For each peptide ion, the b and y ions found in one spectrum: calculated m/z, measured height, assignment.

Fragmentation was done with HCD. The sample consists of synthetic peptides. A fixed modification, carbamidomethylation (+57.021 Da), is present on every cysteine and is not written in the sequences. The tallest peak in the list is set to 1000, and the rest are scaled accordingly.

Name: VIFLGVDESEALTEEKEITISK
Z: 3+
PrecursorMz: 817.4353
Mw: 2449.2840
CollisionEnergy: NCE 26
productMz: [147.113, 213.160, 234.145, 347.229, 360.228, 448.277, 473.312, 530.334, 561.361, 589.319, 629.402, 681.380, 789.417, 818.498, 853.938, 911.452, 947.541, 960.986, 989.497, 1046.039, 1076.583, 1119.573, 1176.115, 1177.631, 1290.715, 1361.752, 1577.827]
I: [20, 280, 50, 10, 270, 30, 40, 30, 20, 10, 10, 10, 60, 20, 50, 240, 10, 170, 1000, 330, 30, 740, 30, 60, 30, 40, 10]
ion: ["y1", "b2", "y2", "y3", "b3", "y4", "b4", "b5", "y5", "y10++", "b6", "y12++", "y14++", "y7", "y15++", "y16++", "y8", "y17++", "y18++", "y19++", "y9", "y20++", "y21++", "y10", "y11", "y12", "y14"]

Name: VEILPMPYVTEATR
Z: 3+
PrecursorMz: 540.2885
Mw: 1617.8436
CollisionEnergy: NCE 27
productMz: [229.118, 289.151, 342.202, 347.204, 455.286, 468.743, 476.246, 534.263, 552.339, 577.294, 639.332, 676.362, 683.380, 780.432, 839.426, 936.479, 943.496]
I: [600, 160, 450, 140, 260, 710, 320, 380, 220, 1000, 150, 590, 480, 150, 220, 550, 230]
ion: ["b2", "y5++", "b3", "y3", "b4", "y8++", "y4", "y9++", "b5", "y5", "y11++", "y6", "b6", "b7", "y7", "y8", "b8"]

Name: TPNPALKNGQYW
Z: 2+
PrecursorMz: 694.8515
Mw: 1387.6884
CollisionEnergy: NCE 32
productMz: [199.108, 205.097, 313.151, 368.160, 410.203, 481.241, 490.253, 511.275, 538.780, 592.807, 594.325, 595.801, 644.328, 667.283, 722.420, 795.378, 893.484, 908.462, 979.500, 1021.543, 1076.552, 1184.606, 1190.595]
I: [620, 460, 150, 450, 30, 160, 50, 30, 250, 30, 210, 30, 130, 30, 50, 310, 50, 260, 150, 200, 1000, 70, 190]
ion: ["b2", "y1", "b3", "y2", "b4", "b5", "y8++", "b10++", "y9++", "b11++", "b6", "y10++", "y11++", "y5", "b7", "y6", "b9", "y7", "y8", "b10", "y9", "b11", "y10"]

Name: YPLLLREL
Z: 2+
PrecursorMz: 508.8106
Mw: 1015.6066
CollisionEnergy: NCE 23
productMz: [132.102, 261.123, 374.207, 378.753, 417.246, 427.279, 443.263, 487.292, 530.330, 600.376, 643.414, 756.498, 853.551]
I: [50, 190, 90, 50, 50, 1000, 50, 80, 270, 20, 280, 470, 180]
ion: ["y1", "b2", "b3", "y6++", "y3", "y7++", "b7++", "b4", "y4", "b5", "y5", "y6", "y7"]

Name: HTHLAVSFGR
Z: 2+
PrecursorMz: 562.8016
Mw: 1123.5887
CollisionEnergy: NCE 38
productMz: [175.119, 232.140, 239.114, 376.173, 379.209, 443.748, 466.241, 489.257, 560.294, 565.309, 636.346, 659.362, 749.430, 886.489, 987.537]
I: [280, 100, 940, 40, 70, 190, 220, 30, 30, 300, 1000, 20, 990, 880, 270]
ion: ["y1", "y2", "b2", "b3", "y3", "y8++", "y4", "b4", "b5", "y5", "y6", "b6", "y7", "y8", "y9"]

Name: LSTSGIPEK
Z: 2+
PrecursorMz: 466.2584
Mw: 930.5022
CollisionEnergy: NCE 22
productMz: [147.113, 201.123, 276.155, 302.171, 315.676, 366.200, 373.208, 389.203, 409.716, 446.225, 486.292, 543.314, 559.309, 630.346, 731.393, 818.425]
I: [43, 565, 11, 11, 22, 228, 467, 22, 33, 33, 43, 217, 54, 370, 1000, 511]
ion: ["y1", "b2", "y2", "b3", "y6++", "y7++", "y3", "b4", "y8++", "b5", "y4", "y5", "b6", "y6", "y7", "y8"]

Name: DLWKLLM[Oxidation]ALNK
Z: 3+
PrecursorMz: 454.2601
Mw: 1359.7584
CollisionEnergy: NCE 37
productMz: [147.113, 229.118, 261.156, 374.240, 409.744, 415.198, 445.277, 473.791, 543.293, 566.831, 592.312, 656.377, 705.396, 818.480, 946.575, 987.533]
I: [370, 280, 1000, 290, 30, 100, 550, 230, 40, 50, 390, 180, 420, 590, 140, 30]
ion: ["y1", "b2", "y2", "y3", "y7++", "b3", "y4", "y8++", "b4", "y9++", "y5", "b5", "y6", "y7", "y8", "b8"]

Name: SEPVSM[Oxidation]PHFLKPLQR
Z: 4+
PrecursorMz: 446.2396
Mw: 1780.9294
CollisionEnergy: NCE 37
productMz: [175.119, 217.082, 257.161, 303.178, 321.208, 346.878, 379.229, 416.262, 441.195, 451.285, 457.252, 513.314, 519.814, 568.340, 641.409, 685.374, 734.908, 754.493, 901.562, 1038.621, 1135.673]
I: [190, 290, 180, 140, 40, 10, 40, 130, 40, 60, 20, 1000, 270, 500, 340, 170, 50, 470, 540, 110, 160]
ion: ["y1", "b2", "y4++", "y2", "y5++", "y8+++", "y9+++", "y3", "b8++", "y7++", "y11+++", "y4", "y8++", "y9++", "y5", "y11++", "y12++", "y6", "y7", "y8", "y9"]

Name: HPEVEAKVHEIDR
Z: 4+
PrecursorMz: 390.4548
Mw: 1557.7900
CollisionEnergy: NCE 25
productMz: [175.119, 235.119, 290.146, 299.503, 323.182, 335.169, 343.182, 364.162, 384.704, 386.196, 399.219, 403.230, 445.740, 448.751, 463.230, 474.584, 484.270, 514.270, 532.273, 548.791, 578.791, 592.273, 598.325, 662.846, 669.331, 768.400, 890.473, 896.495]
I: [210, 250, 210, 10, 470, 170, 80, 310, 220, 220, 50, 290, 80, 210, 270, 1000, 530, 200, 310, 220, 40, 160, 270, 170, 240, 130, 10, 20]
ion: ["y1", "b2", "y2", "y7+++", "y8+++", "y5++", "b9+++", "b3", "y6++", "b10+++", "y10+++", "y3", "b8++", "y7++", "b4", "y12+++", "y8++", "b9++", "y4", "y9++", "b10++", "b5", "y10++", "y11++", "y5", "y6", "b8", "y7"]